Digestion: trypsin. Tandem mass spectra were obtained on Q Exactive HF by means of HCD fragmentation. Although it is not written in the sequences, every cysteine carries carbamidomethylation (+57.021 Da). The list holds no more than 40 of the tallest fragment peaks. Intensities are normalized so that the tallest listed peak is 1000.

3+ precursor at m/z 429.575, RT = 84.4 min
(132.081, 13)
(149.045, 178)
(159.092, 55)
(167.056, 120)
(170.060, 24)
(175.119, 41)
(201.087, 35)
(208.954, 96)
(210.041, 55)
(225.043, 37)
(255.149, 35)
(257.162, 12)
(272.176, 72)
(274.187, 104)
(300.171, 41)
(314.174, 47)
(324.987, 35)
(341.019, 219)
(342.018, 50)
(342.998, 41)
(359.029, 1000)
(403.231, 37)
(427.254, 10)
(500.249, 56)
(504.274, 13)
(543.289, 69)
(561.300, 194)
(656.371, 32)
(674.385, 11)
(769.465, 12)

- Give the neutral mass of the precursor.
  Computed: 1285.703 Da. Method: (m/z − 1.00728) × 3.

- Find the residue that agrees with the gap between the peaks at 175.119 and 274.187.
  They sit 99.068 apart, and that matches valine (V) (residue mass 99.068).

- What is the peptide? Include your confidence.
  WIAELLGTEVR (secure)

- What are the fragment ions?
  175.119 is y1 | 274.187 is y2 | 403.231 is y3 | 504.274 is y4 | 561.300 is y5 | 674.385 is y6 | 300.171 is b2 | 500.249 is b4 | 257.162 is y2-NH3 | 543.289 is y5-H2O | 656.371 is y6-H2O | 272.176 is a2 | 314.174 is IAE internal | 427.254 is IAEL internal | 159.092 is immonium W

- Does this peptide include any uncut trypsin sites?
  Zero.